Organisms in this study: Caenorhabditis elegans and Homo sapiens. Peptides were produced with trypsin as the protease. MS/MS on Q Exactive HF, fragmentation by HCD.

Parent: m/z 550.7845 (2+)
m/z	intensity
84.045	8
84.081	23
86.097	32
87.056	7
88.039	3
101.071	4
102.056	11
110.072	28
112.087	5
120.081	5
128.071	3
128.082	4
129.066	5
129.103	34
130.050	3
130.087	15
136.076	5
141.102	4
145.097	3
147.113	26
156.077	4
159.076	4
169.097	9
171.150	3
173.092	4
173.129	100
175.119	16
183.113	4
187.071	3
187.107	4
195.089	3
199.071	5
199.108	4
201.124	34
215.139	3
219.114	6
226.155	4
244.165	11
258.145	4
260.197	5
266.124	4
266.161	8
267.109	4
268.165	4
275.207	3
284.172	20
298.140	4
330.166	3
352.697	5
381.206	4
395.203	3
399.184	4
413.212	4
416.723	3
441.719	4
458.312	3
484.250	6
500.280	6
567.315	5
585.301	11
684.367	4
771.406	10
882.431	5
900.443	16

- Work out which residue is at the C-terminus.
  It is lysine (K).

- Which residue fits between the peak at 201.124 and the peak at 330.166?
  Gap: 129.042 | Match: glutamate (E) | Residue mass: 129.043

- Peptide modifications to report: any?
  No, none.

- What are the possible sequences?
  SIESVTAEHK
Conf.: very strong, 99%

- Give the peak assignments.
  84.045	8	imm. E-18
84.081	23	imm. K-17
86.097	32	imm. L/I
87.056	7	?
88.039	3	?
101.071	4	?
102.056	11	imm. E
110.072	28	imm. H
112.087	5	?
120.081	5	?
128.071	3	?
128.082	4	?
129.066	5	?
129.103	34	y1-18
130.050	3	?
130.087	15	y1-17
136.076	5	?
141.102	4	?
145.097	3	int TA-28
147.113	26	y1
156.077	4	?
159.076	4	?
169.097	9	int SV-18
171.150	3	?
173.092	4	int TA
173.129	100	a2
175.119	16	?
183.113	4	b2-18
187.071	3	?
187.107	4	int SV
195.089	3	?
199.071	5	?
199.108	4	?
201.124	34	b2
215.139	3	?
219.114	6	?
226.155	4	?
244.165	11	?
258.145	4	?
260.197	5	?
266.124	4	?
266.161	8	y2-18
267.109	4	int EH
268.165	4	?
275.207	3	?
284.172	20	y2
298.140	4	?
330.166	3	b3
352.697	5	?
381.206	4	?
395.203	3	y3-18
399.184	4	b4-18
413.212	4	y3
416.723	3	?
441.719	4	y8-18^2+
458.312	3	?
484.250	6	y4
500.280	6	?
567.315	5	?
585.301	11	y5
684.367	4	y6
771.406	10	y7
882.431	5	y8-18
900.443	16	y8

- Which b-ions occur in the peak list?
  b2 and b3.